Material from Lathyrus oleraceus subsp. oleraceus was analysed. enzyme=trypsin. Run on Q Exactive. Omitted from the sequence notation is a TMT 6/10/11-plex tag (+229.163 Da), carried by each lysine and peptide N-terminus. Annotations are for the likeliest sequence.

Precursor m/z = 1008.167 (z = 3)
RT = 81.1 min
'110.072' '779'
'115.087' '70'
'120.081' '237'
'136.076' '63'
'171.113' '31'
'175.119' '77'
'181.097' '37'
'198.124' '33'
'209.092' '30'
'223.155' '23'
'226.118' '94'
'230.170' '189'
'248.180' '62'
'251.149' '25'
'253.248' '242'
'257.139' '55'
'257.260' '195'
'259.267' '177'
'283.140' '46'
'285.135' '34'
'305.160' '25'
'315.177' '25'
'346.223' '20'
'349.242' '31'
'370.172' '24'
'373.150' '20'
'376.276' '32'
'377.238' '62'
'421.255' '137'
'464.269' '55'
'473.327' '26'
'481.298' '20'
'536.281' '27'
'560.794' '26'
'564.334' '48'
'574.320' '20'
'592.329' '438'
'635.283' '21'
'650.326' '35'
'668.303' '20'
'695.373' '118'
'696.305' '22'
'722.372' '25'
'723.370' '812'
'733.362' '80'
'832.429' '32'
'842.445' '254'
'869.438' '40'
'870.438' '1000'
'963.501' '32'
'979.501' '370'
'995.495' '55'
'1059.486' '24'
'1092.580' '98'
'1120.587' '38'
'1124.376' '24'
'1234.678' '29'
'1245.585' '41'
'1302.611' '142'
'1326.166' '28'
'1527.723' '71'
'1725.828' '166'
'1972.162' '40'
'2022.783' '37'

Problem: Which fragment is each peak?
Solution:
* 110.072 = Imm-H
* 120.081 = Imm-F
* 136.076 = Imm-Y
* 175.119 = y1+
* 198.124 = int. PQ-CO
* 223.155 = int. HL-CO
* 226.118 = int. PQ
* 230.170 = tag ion
* 251.149 = int. HL
* 257.139 = int. FH-CO
* 283.140 = int. PQG
* 285.135 = int. FH
* 305.160 = y2-NH3+
* 349.242 = a1+
* 370.172 = int. PQGS
* 377.238 = b1+
* 421.255 = y3+
* 464.269 = b2+
* 536.281 = y4+
* 560.794 = b7++
* 564.334 = a3+
* 574.320 = b3-H2O+
* 592.329 = b3+
* 650.326 = y5+
* 695.373 = a4+
* 723.370 = b4+
* 733.362 = y6-CH4SO+
* 832.429 = y7-CH4SO+
* 842.445 = a5+
* 870.438 = b5+
* 995.495 = y8-CH4SO+
* 1059.486 = y8+
* 1092.580 = a7+
* 1120.587 = b7+
* 1245.585 = y10-CH4SO+
* 1302.611 = y11-CH4SO+
* 1527.723 = y13-CH4SO+
* 1725.828 = y15-CH4SO+

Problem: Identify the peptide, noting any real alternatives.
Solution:
* FSQMFHLIPTPQGSYYVM[Oxidation]NDVFR (confidence 99%)

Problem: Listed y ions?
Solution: y1, y3, y4, y5 and y8.

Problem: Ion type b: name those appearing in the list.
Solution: b1, b2, b3, b4, b5 and b7.

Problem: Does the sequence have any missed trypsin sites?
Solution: The peptide contains none.

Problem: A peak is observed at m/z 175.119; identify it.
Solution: At m/z 175.119: y1+, corresponding to the last residue (R), charge 1+.